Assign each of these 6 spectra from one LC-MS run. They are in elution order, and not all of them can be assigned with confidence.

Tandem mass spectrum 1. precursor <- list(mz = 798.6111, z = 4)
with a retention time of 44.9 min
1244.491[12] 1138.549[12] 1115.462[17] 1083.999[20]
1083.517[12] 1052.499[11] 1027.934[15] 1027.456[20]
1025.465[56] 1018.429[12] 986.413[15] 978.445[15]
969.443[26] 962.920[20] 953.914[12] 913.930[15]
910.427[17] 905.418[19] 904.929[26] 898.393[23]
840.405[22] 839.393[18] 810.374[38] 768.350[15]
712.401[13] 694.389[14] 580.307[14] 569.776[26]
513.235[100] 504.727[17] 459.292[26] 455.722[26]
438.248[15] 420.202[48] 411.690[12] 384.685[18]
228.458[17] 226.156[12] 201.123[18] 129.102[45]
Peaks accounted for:
y1-H2O: 129.102
int. PK: 226.156
b7++: 384.685
b8-NH3++: 411.690
b8++: 420.202
b4: 438.248
b9++: 455.722
y4: 459.292
b10-NH3++: 504.727
b10++: 513.235
b11++: 569.776
y7-H3PO4: 712.401
y7: 810.374
b8: 839.393
y15++: 898.393
b9: 910.427
y16-H3PO4++: 913.930
y16-H2O++: 953.914
y16++: 962.920
y17-H3PO4++: 978.445
y17-H2O++: 1018.429
b10: 1025.465
y9: 1052.499
b11: 1138.549
Call: KTAHNSEAADLEESFNEHELEPSS(+79.97)PKSK (confidence 75%); KTAHNSEAADLEESFNEHELEPS(+79.97)SPKSK (confidence 10%)
The fragments leave the site open.

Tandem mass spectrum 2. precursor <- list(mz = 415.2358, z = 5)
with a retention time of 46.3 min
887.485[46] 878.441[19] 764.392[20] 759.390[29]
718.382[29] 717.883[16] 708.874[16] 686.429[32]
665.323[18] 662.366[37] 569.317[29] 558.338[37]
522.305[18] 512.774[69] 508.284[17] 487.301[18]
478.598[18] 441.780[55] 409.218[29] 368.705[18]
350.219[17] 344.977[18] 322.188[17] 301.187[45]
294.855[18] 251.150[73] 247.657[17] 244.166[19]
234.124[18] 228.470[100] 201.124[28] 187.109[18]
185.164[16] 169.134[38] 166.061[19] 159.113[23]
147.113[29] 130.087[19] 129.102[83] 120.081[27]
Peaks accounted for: -
Call: unidentified

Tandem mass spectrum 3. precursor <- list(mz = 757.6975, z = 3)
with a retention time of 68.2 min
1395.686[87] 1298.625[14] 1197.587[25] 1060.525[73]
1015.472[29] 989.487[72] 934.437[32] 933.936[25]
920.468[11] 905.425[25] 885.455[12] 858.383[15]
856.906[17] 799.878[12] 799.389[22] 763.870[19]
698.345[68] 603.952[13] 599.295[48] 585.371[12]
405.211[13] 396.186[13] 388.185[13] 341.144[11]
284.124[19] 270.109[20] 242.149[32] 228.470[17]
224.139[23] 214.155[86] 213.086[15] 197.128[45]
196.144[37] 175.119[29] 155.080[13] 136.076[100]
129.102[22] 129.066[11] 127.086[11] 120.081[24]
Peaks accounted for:
int. GP-CO: 127.086
immonium Y: 136.076
int. GP: 155.080
y1: 175.119
int. PD: 213.086
a2: 214.155
b2-H2O: 224.139
b2: 242.149
int. GPD: 270.109
int. PDA: 284.124
int. GPDA: 341.144
b3-NH3: 388.185
b3: 405.211
y5: 585.371
y11-H2O++: 599.295
y13++: 698.345
y14++: 763.870
y15++: 799.389
y16++: 856.906
b8-H2O: 858.383
y17++: 905.425
y18++: 933.936
y18++ isotope: 934.437
y19++: 1015.472
y11-H2O: 1197.587
y12: 1298.625
y13: 1395.686
Call: QLYGPDAMPT(-18.01)H(+15.99)ACCLSPSLIR (confidence 25%); QLYGPDAMP(+15.99)T(-18.01)HACCLSPSLIR (confidence 15%)
The fragments leave the site open.

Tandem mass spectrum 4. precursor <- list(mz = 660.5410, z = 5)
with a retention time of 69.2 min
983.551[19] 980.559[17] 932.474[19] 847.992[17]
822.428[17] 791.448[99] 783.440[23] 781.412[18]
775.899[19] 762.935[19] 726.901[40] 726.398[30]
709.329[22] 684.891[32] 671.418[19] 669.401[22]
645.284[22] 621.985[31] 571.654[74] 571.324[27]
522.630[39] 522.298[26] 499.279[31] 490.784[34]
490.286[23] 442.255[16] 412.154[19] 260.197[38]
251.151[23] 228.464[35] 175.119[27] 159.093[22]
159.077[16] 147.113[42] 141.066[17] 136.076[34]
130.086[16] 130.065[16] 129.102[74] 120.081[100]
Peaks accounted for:
immonium F: 120.081
a2: 159.077
y1: 175.119
y12++: 684.891
y14++: 762.935
y15++: 791.448
y16++: 847.992
Call: ADPFSAMHPGHGGVNQLGGVFVNGRPLPDVVR as its M+1 isotope (confidence 60%)

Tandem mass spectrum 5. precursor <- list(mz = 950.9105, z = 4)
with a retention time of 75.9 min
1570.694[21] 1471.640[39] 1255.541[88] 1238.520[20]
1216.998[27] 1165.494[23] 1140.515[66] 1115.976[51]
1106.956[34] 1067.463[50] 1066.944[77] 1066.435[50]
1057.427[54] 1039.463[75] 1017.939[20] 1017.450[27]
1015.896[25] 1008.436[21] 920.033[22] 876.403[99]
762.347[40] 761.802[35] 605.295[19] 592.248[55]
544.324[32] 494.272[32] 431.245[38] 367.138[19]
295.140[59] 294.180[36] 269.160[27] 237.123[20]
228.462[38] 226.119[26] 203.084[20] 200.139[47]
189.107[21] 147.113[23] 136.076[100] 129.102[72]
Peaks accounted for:
y1-H2O: 129.102
immonium Y: 136.076
y1: 147.113
b2: 200.139
int. VC: 203.084
int. PQ: 226.119
b3-H3PO4: 269.160
y2: 294.180
b3: 367.138
y3: 431.245
b5-H3PO4: 494.272
y4: 544.324
b5: 592.248
y7: 876.403
b17++: 1015.896
b18-H3PO4++: 1017.450
y8: 1039.463
b18-H2O++: 1057.427
b18++: 1066.435
b18++ isotope: 1066.944
b19-H2O++: 1106.956
b19++: 1115.976
y9: 1140.515
b20++: 1165.494
b21++: 1216.998
y10-NH3: 1238.520
y10: 1255.541
y12: 1471.640
y13: 1570.694
Call: AKS(+79.97)PQPPVEEEDEHFDDTVVCLDTYNCDLHFK (confidence 99%)
Calculated monoisotopic mass: 3799.6059 Da | Precursor error: +1.8 ppm | Explained intensity: 79% | Bonds covered: 16 of 31

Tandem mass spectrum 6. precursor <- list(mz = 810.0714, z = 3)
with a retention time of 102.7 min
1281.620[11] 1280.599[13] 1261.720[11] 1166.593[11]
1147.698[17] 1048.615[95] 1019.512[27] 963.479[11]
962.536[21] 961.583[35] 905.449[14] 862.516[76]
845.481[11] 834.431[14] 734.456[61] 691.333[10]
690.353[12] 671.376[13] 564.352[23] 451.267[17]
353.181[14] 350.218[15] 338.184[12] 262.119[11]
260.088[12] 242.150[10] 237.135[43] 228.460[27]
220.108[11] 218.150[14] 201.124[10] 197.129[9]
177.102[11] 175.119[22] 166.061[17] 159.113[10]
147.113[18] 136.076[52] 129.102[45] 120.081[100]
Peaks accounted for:
y1-H2O: 129.102
immonium Y: 136.076
y1: 147.113
y6: 691.333
y8: 905.449
b8-H2O: 1019.512
b10: 1281.620
Call: NYELIQYLDEIQTLTEANEK as its M+1 isotope (confidence 40%)

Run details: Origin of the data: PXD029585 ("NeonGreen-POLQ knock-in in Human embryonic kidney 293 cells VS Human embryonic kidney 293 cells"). Source organism: Homo sapiens. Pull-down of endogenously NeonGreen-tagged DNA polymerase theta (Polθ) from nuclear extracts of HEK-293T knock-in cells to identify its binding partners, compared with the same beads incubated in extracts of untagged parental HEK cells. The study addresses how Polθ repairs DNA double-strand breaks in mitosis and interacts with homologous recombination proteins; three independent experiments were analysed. Sample details: strain: HEK-293T; material: nuclear extract; extract: mNeonGreen-Trap immunoprecipitation. The protease used was trypsin. Tandem mass spectra were obtained on Orbitrap Exploris 480 by means of HCD fragmentation.